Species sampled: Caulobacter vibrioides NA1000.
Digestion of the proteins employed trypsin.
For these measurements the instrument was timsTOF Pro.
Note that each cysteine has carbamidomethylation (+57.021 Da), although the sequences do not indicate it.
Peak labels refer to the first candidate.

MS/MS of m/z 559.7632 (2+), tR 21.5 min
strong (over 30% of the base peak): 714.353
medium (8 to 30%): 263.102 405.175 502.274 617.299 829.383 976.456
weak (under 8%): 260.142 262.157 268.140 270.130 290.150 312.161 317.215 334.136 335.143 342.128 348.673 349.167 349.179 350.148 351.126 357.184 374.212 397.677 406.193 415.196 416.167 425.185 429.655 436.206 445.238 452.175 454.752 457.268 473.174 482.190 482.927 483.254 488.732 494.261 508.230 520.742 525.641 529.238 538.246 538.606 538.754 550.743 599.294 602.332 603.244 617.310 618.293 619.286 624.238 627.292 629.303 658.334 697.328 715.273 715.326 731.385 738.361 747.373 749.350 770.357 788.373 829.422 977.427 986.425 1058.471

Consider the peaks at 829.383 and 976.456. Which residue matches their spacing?
With a residue mass of 147.068, phenylalanine (F) matches the gap of 147.073.

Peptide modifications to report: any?
No, none.

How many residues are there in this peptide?
11 residues.

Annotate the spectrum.
y7 714.353, y5 502.274, y8 829.383, y6 617.299, int(FD) 263.102, y9 976.456, b4 405.175, y7-NH3 697.328, y8-H2O++ 406.193, y3 374.212, a3 262.157, y8++ 415.196, y6-H2O 599.294, b3 290.150, y7-NH3++ 349.167, y9++ 488.732, y3-NH3 357.184, y7-H2O++ 348.673

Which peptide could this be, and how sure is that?
AAFDPDGAAQR
Posterior probability: 99%

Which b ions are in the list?
b3 and b4.

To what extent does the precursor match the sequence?
Since the calculated m/z is 559.7649, the error works out to -3.0 ppm.

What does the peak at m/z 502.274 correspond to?
Ion y5 is the peak at m/z 502.274: the last 5 residues (GAAQR), charge 1+.

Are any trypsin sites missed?
Zero.